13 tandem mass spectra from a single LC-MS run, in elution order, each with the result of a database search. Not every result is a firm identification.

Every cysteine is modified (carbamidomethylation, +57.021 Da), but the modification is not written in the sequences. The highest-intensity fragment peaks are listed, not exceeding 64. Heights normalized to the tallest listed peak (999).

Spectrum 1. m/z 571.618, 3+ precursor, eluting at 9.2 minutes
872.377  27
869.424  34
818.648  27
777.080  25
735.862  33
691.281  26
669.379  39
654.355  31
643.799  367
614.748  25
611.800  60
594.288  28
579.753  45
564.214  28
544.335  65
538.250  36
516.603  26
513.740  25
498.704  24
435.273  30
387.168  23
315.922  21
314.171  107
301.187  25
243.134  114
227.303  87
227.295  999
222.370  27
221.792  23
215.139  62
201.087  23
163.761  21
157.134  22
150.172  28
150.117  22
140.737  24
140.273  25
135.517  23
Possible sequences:
#1 LEAIPNSGM[+15.9949]DHTQRK - 0.90
Chemical formula: C70H117N23O25S | Calculated mass: 1711.8312 Da | Intensity explained: 31% | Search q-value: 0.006
Labelled peaks: y5 (669.379), y9²⁺ (538.250), y11²⁺ +PN (643.799), y13²⁺ +AI (735.862), b2 +LE (243.134), b3 +A (314.171), y11-CH4SO²⁺ (611.800), a2 (215.139)

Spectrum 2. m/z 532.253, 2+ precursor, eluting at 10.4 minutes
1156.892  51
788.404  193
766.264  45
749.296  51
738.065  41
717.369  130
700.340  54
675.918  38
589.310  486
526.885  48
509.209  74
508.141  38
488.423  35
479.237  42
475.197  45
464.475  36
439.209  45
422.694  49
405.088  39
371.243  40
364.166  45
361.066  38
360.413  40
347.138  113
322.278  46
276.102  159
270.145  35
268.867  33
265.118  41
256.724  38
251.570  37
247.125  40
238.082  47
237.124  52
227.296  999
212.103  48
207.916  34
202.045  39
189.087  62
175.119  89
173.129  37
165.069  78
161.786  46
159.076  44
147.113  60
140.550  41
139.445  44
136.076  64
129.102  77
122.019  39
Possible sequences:
#1 M[+15.9949]QAQPPGYR - 0.99
Chemical formula: C45H70N14O14S | Calculated mass: 1062.4917 Da | Intensity explained: 33% | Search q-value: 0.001
Labelled peaks: y1 +R (175.119), y5 (589.310), y6 +Q (717.369), y7 +A (788.404), b2 +M[+15.9949]Q (276.102), b3 +A (347.138), b4 +Q (475.197), y6-NH3 (700.340), b2-CH4SO (212.103), imm. Y (136.076)

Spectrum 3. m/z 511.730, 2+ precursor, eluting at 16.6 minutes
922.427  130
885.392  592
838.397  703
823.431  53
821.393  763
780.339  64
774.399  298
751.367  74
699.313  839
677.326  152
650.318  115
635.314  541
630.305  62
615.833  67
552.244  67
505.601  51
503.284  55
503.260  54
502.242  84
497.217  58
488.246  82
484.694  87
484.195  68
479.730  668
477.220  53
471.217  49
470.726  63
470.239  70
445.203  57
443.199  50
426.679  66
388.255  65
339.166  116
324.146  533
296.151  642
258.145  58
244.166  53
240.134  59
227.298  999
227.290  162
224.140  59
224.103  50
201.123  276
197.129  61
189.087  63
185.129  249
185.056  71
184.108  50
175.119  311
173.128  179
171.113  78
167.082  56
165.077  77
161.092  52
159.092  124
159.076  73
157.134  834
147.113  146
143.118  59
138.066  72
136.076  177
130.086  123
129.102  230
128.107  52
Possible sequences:
#1 HWFTM[+15.9949]ER - 0.98
Chemical formula: C46H63N13O12S | Calculated mass: 1021.4440 Da | Intensity explained: 43% | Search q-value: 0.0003
Labelled peaks: y1 +R (175.119), y4 +TM[+15.9949]E (552.244), y5 +F (699.313), y6 +W (885.392), y6²⁺ (443.199), b2 +HW (324.146), b3 +F (471.217), y4-CH4SO (488.246), y5-CH4SO (635.314), y6-CH4SO (821.393), a2 (296.151), prec-CH4SO²⁺ (479.730), imm. W (159.092)

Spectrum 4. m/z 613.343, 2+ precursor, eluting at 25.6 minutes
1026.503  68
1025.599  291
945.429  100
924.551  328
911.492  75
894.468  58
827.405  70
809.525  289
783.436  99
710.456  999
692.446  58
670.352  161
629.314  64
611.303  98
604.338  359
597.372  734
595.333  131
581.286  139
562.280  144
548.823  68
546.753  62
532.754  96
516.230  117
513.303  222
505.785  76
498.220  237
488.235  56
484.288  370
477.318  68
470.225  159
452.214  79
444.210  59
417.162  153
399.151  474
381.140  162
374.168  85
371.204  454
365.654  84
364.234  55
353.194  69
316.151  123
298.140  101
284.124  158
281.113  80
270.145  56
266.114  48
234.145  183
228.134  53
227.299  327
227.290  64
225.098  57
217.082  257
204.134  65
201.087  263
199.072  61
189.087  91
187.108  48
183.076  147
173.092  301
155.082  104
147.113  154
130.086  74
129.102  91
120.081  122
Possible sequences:
#1 EATDVIIIHSK - 0.99
Chemical formula: C54H92N14O18 | Calculated mass: 1224.6714 Da | Intensity explained: 67% | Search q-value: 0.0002
Labelled peaks: y1 +K (147.113), y2 +S (234.145), y3 +H (371.204), y4 +I (484.288), y5 +I (597.372), y6 +I (710.456), y7 +V (809.525), y8 +D (924.551), y9 +T (1025.599), y9²⁺ (513.303), y10²⁺ +A (548.823), b2 +EA (201.087), b4 +TD (417.162), b5 +V (516.230), b6 +I (629.314), y1-H2O (129.102), y1-NH3 (130.086), y3-H2O (353.194), y6-H2O (692.446), b2-H2O (183.076), b3-H2O (284.124), b4-H2O (399.151), b5-H2O (498.220), b6-H2O (611.303), a2 (173.092), a5 (488.235), prec-H2O²⁺ (604.338), int. HS (225.098), int. IIH (364.234), int. IIIH (477.318)
Probably co-isolated: DTVQIHDITGK, 2+, precursor 613.82. Ions: y2 (204.134), b2 (217.082), b3 (316.151), b4 (444.210), y6 (670.352), y7 (783.436), y8 (911.492)

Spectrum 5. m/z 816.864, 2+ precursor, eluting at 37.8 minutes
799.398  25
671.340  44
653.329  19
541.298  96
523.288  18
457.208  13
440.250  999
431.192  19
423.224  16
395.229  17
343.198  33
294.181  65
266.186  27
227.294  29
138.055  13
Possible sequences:
#1 AM[+15.9949]QEQLENYDFTK - 0.60
#2 anything else - 0.40
Labelled peaks: y3 +FTK (395.229), b6-CH4SO (653.329)

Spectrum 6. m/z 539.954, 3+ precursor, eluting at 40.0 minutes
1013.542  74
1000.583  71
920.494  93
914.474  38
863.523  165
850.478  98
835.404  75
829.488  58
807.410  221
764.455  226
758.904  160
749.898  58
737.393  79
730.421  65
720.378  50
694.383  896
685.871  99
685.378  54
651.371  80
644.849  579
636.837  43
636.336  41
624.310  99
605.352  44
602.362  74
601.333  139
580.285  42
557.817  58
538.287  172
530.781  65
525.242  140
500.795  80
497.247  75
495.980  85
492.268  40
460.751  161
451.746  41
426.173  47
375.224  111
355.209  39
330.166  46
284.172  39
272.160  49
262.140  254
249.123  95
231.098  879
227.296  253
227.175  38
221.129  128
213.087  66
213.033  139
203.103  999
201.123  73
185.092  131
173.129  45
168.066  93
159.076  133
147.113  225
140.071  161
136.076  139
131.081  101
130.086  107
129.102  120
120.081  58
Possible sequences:
#1 TEVSSNHVLIYLDK - 0.99
Chemical formula: C72H116N18O24 | Calculated mass: 1616.8410 Da | Intensity explained: 65% | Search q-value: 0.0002
Labelled peaks: y1 +K (147.113), y2 +D (262.140), y3 +L (375.224), y4 +Y (538.287), y5 +I (651.371), y6 +L (764.455), y7 +V (863.523), y8 +H (1000.583), y8²⁺ (500.795), y9²⁺ +N (557.817), y10²⁺ +S (601.333), y11²⁺ +S (644.849), y12²⁺ +V (694.383), y13²⁺ +E (758.904), b2 +TE (231.098), b3 +V (330.166), y1-H2O (129.102), y1-NH3 (130.086), y11-NH3²⁺ (636.336), y12-H2O²⁺ (685.378), y12-NH3²⁺ (685.871), y13-H2O²⁺ (749.898), b2-H2O (213.087), a2 (203.103), int. LI (227.175), int. SSNH (426.173), imm. Y (136.076), y11-NH3²⁺ isotope (636.837)

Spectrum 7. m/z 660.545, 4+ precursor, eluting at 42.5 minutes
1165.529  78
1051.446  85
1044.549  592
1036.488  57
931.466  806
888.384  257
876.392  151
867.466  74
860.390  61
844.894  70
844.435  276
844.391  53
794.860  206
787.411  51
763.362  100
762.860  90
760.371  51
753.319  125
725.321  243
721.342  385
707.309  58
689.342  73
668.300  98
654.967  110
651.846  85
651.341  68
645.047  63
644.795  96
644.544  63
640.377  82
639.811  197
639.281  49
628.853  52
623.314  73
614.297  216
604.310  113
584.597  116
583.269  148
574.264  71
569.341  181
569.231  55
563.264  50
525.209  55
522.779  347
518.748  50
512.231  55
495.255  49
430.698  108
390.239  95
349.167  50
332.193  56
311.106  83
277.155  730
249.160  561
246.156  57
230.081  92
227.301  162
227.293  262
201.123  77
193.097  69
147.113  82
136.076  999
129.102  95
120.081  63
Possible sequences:
#1 GDHTTGVGYYM[+15.9949]YIEASHM[+15.9949]VYGQK - 0.99
Chemical formula: C116H167N29O38S2 | Calculated mass: 2638.1468 Da | Intensity explained: 42% | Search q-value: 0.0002
Labelled peaks: y1 +K (147.113), y3 +GQ (332.193), y4 +Y (495.255), y9 (1036.488), y9²⁺ (518.748), y10 +E (1165.529), y10²⁺ (583.269), y11²⁺ +I (639.811), y12²⁺ +Y (721.342), y13²⁺ +M[+15.9949] (794.860), y14²⁺ +Y (876.392), y14³⁺ (584.597), b6 (569.231), b7 +V (668.300), b8 +G (725.321), b9 +Y (888.384), b10 +Y (1051.446), y1-H2O (129.102), y10-H2O²⁺ (574.264), y12-CH4SO²⁺ (689.342), y13-CH4SO²⁺ (762.860), y14-CH4SO²⁺ (844.391), b8-H2O (707.309), a9 (860.390), prec-CH4SO⁴⁺ (644.544), imm. Y (136.076), prec-CH4SO⁴⁺ isotope (644.795), prec-CH4SO⁴⁺ 2nd isotope (645.047), y13-CH4SO²⁺ isotope (763.362), y14-CH4SO²⁺ isotope (844.894)

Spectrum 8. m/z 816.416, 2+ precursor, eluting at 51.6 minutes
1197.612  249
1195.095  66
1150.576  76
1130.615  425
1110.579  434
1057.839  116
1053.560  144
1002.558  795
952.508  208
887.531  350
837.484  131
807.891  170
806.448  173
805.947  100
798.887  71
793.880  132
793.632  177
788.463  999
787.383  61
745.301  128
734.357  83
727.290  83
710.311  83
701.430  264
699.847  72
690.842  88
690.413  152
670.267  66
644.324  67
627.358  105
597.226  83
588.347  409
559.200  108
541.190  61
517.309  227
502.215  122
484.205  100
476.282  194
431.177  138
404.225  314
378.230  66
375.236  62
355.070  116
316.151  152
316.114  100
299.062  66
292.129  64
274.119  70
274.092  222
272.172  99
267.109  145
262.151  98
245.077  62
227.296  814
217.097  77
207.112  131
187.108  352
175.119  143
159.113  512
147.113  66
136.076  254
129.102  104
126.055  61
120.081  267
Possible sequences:
#1 SVEDAQDVSLALTQR - 0.99
Chemical formula: C67H114N20O27 | Calculated mass: 1630.8162 Da | Intensity explained: 48% | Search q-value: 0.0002
Labelled peaks: y1 +R (175.119), y3 +TQ (404.225), y4 +L (517.309), y5 +A (588.347), y6 +L (701.430), y7 +S (788.463), y8 +V (887.531), y9 +D (1002.558), y10 +Q (1130.615), b2 +SV (187.108), b3 +E (316.151), b4 +D (431.177), b5 +A (502.215), b7 +QD (745.301), b5-H2O (484.205), b7-H2O (727.290), a2 (159.113), int. ED (245.077), int. EDA (316.114)

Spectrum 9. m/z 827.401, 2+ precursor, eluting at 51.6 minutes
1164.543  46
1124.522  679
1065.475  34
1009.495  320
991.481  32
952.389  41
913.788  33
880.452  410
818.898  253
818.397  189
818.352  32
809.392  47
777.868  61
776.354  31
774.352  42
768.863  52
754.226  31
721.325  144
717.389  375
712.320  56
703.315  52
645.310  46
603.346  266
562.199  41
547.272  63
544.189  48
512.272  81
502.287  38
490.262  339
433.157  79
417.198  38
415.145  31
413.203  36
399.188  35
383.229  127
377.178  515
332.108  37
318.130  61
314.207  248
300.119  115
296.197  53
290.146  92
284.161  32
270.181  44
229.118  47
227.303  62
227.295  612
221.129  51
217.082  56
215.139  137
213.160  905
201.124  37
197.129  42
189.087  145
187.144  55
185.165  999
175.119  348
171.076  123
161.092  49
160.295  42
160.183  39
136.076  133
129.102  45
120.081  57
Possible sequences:
#1 VLTSEDEYNLLSDR - 0.99
Chemical formula: C70H112N18O28 | Calculated mass: 1652.7893 Da | Intensity explained: 82% | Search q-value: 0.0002
Labelled peaks: y1 +R (175.119), y2 +D (290.146), y3 +S (377.178), y4 +L (490.262), y5 +L (603.346), y6 +N (717.389), y7 +Y (880.452), y8 +E (1009.495), y9 +D (1124.522), y12²⁺ +TSE (721.325), y13²⁺ +L (777.868), b2 +VL (213.160), b3 +T (314.207), b6 +SED (645.310), b7 +E (774.352), b10 +YNL (1164.543), y8-H2O (991.481), y12-H2O²⁺ (712.320), y13-H2O²⁺ (768.863), b3-H2O (296.197), b4-H2O (383.229), b5-H2O (512.272), a2 (185.165), prec-H2O²⁺ (818.397), int. TS-CO (161.092), int. TS-H2O (171.076), int. LT-CO (187.144), int. TS (189.087), int. LT-H2O (197.129), int. LS (201.124), int. LT (215.139), int. SE (217.082), int. TSE-H2O (300.119), int. TSE (318.130), int. SED (332.108), int. TSED (433.157), imm. Y (136.076), prec-H2O²⁺ isotope (818.898)

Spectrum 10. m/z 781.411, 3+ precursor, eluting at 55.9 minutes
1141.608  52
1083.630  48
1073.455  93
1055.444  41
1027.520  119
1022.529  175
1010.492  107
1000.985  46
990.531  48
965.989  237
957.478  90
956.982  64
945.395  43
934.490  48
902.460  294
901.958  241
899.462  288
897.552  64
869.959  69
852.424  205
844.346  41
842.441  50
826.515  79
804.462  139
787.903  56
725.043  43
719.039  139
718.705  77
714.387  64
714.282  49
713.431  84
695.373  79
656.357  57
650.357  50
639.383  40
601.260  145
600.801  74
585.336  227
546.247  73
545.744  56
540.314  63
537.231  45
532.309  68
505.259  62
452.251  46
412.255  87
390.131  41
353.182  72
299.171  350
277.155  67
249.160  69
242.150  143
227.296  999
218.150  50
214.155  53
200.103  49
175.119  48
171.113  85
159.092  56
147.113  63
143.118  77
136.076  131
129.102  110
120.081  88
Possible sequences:
#1 VAQLQVEM[+15.9949]GASEWALKPELAR - 0.99
Chemical formula: C103H168N28O32S | Calculated mass: 2341.2100 Da | Intensity explained: 42% | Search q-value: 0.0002
Labelled peaks: y1 +R (175.119), y5 (585.336), y6 +K (713.431), y7 +L (826.515), y8 +A (897.552), y9 +W (1083.630), y11²⁺ +SE (650.357), y13²⁺ +GA (714.387), y14²⁺ +M[+15.9949] (787.903), y15²⁺ +E (852.424), y16²⁺ +V (901.958), y17²⁺ +Q (965.989), y18²⁺ +L (1022.529), b2 +VA (171.113), b3 +Q (299.171), b4 +L (412.255), b5 +Q (540.314), b6 +V (639.383), y16-CH4SO²⁺ (869.959), y17-H2O²⁺ (956.982), y17-NH3²⁺ (957.478), y18-CH4SO²⁺ (990.531), a2 (143.118), imm. W (159.092), y16²⁺ isotope (902.460)

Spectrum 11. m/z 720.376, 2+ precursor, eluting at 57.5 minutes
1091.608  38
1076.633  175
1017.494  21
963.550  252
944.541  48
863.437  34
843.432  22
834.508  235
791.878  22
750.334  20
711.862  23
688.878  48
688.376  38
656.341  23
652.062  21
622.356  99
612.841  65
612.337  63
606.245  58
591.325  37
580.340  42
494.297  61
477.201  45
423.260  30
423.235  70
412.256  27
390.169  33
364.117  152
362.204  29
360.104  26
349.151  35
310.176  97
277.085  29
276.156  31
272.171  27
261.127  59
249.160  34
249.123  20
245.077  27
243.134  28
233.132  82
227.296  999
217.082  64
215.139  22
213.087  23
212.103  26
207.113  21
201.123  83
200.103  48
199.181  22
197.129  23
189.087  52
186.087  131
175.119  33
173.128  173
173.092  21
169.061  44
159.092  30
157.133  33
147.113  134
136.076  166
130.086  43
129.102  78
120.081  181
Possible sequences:
#1 SEM[+15.9949]LEIVQAIYK - 0.99
Chemical formula: C64H106N14O21S | Calculated mass: 1438.7378 Da | Intensity explained: 44% | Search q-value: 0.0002
Labelled peaks: y1 +K (147.113), y2 +Y (310.176), y3 +I (423.260), y4 +A (494.297), y5 +Q (622.356), y7 +IV (834.508), y8 +E (963.550), y9 +L (1076.633), y10²⁺ +M[+15.9949] (612.337), b2 +SE (217.082), b3 +M[+15.9949] (364.117), b4 +L (477.201), b5 +E (606.245), b9 (1017.494), y1-H2O (129.102), y1-NH3 (130.086), y10-CH4SO²⁺ (580.340), a2 (189.087), prec-CH4SO²⁺ (688.376), prec-NH3²⁺ (711.862), int. EM[+15.9949]L (390.169), int. IVQA (412.256), imm. Y (136.076), y10²⁺ isotope (612.841), prec-CH4SO²⁺ isotope (688.878)

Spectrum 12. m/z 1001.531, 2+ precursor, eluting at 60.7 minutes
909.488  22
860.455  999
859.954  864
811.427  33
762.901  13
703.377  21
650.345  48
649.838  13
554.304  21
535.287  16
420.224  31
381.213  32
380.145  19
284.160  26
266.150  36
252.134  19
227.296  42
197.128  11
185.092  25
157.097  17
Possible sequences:
#1 SPVPPGPAPPLQFYPQGPR - 0.90
Chemical formula: C95H140N24O24 | Calculated mass: 2001.0472 Da | Intensity explained: 97% | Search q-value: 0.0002
Labelled peaks: y5 (554.304), y11²⁺ (650.345), y14²⁺ +GPA (762.901), y15²⁺ +P (811.427), y16²⁺ +P (859.954), y17²⁺ +V (909.488), b2 +SP (185.092), b3 +V (284.160), b4 +P (381.213), b6 +PG (535.287), b8 +PA (703.377), b3-H2O (266.150), a2 (157.097), int. PV (197.128), int. PPG (252.134), int. PPGPA (420.224), y16²⁺ isotope (860.455)

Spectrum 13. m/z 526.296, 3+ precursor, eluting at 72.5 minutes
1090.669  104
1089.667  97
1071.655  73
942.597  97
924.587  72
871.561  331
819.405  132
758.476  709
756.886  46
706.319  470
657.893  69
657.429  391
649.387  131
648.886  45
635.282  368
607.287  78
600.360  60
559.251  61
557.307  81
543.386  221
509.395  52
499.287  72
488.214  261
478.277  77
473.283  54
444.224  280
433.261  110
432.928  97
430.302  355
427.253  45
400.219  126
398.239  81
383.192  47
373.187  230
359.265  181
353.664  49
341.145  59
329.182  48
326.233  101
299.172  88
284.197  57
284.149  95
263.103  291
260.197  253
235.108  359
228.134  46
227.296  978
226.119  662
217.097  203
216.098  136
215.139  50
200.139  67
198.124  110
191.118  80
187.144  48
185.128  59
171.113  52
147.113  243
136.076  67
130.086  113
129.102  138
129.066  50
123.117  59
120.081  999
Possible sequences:
#1 FDPQFALTNIAVLK - 0.99
Chemical formula: C75H117N17O20 | Calculated mass: 1575.8661 Da | Intensity explained: 78% | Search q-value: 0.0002
Labelled peaks: y1 +K (147.113), y2 +L (260.197), y3 +V (359.265), y4 +A (430.302), y5 +I (543.386), y6 +N (657.429), y7 +T (758.476), y8 +L (871.561), y9 +A (942.597), y10 +F (1089.667), y12²⁺ +PQ (657.893), b2 +FD (263.103), b4 +PQ (488.214), b5 +F (635.282), b6 +A (706.319), b7 +L (819.405), y1-H2O (129.102), y1-NH3 (130.086), y9-H2O (924.587), y10-H2O (1071.655), y11-H2O²⁺ (600.360), y12-H2O²⁺ (648.886), a2 (235.108), a5 (607.287), int. AV (171.113), int. AL (185.128), int. LT-CO (187.144), int. PQ-CO (198.124), int. NI-CO (200.139), int. LT (215.139), int. TN (216.098), int. PQ (226.119), int. NI (228.134), int. IAV (284.197), int. NIA (299.172), int. LTN (329.182), int. DPQ (341.145), int. PQF (373.187), int. NIAV (398.239), int. ALTN (400.219), int. PQFA (444.224), int. PQFAL (557.307), imm. F (120.081), y10 isotope (1090.669)

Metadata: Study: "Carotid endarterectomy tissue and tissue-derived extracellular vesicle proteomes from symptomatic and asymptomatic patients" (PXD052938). Organism of origin: Homo sapiens. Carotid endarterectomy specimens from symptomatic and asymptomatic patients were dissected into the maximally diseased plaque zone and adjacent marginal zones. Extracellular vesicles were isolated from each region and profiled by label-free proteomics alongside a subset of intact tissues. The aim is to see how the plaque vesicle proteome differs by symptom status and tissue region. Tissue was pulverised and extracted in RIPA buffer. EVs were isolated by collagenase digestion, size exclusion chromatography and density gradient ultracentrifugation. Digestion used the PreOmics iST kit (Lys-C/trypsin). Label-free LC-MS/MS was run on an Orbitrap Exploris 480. The digesting enzyme was trypsin. Spectra were recorded on Orbitrap Exploris 480 using HCD fragmentation.